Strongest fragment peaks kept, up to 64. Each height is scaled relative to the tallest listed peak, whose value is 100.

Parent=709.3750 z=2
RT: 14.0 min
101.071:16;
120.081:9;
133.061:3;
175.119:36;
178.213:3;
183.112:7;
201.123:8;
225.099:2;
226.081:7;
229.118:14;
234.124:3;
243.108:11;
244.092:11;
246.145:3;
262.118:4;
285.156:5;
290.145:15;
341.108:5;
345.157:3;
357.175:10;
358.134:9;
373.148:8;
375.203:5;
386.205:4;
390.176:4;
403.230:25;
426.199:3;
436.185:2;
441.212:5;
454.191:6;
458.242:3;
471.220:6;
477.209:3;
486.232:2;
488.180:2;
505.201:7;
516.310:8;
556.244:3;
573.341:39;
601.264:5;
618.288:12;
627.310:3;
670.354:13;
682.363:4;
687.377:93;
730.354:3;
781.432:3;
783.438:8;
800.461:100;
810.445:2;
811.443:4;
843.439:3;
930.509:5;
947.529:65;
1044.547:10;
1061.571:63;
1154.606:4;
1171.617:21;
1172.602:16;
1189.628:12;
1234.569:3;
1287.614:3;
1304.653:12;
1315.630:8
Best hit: LDQNFLNGIIDR
Certainty: 0.99
Mods: none; Calculated mass: 1416.7361 Da; Explained intensity: 82%; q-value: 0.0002; Observed mass: 1416.735 Da; Order taken from the database: N7-G8
What each peak is:
y7: 800.461
y6: 687.377
y8: 947.529
y9: 1061.571
y1: 175.119
y3: 403.230
y10-H2O: 1171.617
imm. Q: 101.071
y10-NH3: 1172.602
y2: 290.145
b2: 229.118
y6-NH3: 670.354
b5: 618.288
y11: 1304.653
y10: 1189.628
internal-DQ: 244.092
internal-QN: 243.108
b3: 357.175
y9-NH3: 1044.547
imm. F: 120.081
internal-DQN: 358.134
a2: 201.123
y7-NH3: 783.438
y4: 516.310
internal-DQNF: 505.201
b4: 471.220
b4-NH3: 454.191
internal-NFL: 375.203
b5-NH3: 601.264
y8-NH3: 930.509
internal-LNG: 285.156
internal-QNF: 390.176
y3-NH3: 386.205
internal-NF: 262.118
internal-NF-CO: 234.124

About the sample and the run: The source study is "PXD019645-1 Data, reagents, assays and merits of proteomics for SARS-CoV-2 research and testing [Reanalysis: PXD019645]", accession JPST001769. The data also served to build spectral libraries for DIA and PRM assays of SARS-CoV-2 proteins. The proteins underwent trypsin digestion. Data were collected on Orbitrap Fusion Lumos.